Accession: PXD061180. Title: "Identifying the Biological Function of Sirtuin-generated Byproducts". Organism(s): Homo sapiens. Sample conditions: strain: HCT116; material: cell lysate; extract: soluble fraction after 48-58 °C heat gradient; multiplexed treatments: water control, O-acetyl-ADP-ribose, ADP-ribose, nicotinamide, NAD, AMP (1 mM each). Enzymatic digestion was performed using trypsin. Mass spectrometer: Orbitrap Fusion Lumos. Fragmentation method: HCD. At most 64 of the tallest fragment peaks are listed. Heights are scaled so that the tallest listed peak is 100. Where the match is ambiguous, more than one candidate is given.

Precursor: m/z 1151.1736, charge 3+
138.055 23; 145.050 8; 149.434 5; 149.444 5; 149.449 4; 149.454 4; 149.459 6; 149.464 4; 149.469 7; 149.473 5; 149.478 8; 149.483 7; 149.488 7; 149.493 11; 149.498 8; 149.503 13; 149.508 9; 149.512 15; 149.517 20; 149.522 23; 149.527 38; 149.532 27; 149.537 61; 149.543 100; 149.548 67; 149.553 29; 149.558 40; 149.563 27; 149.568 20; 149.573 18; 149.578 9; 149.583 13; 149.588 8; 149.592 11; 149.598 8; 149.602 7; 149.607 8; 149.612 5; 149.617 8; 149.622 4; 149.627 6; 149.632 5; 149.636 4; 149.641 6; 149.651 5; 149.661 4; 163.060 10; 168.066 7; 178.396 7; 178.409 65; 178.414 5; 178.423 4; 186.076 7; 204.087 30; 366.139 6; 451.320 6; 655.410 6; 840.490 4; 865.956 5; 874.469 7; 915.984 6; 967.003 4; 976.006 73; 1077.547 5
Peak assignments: [(138.055, "HexNAc fragment"), (168.066, "HexNAc-2H2O"), (186.076, "HexNAc-H2O"), (204.087, "HexNAc"), (366.139, "HexHexNAc"), (451.320, "y1"), (655.410, "y3"), (840.490, "y5"), (874.469, "Y0^2"), (976.006, "Y1^2"), (1077.547, "Y2^2")]
Putative peptide: (+304.21)-N(+1702.58)TSWDNAGFK(+304.21) as its M+1 isotope
Est. probability: 90%
Competing matches: -
Theoretical neutral mass: 3449.5000 Da
Share of listed intensity explained: 18%
Protein: Disintegrin and metalloproteinase domain-containing protein 17 (ADAM17, P78536)
Organism: Homo sapiens
Neutral mass: 3450.499 Da (M+1 peak)
Order taken from the database: N1-D5, N6-A7, G8-F9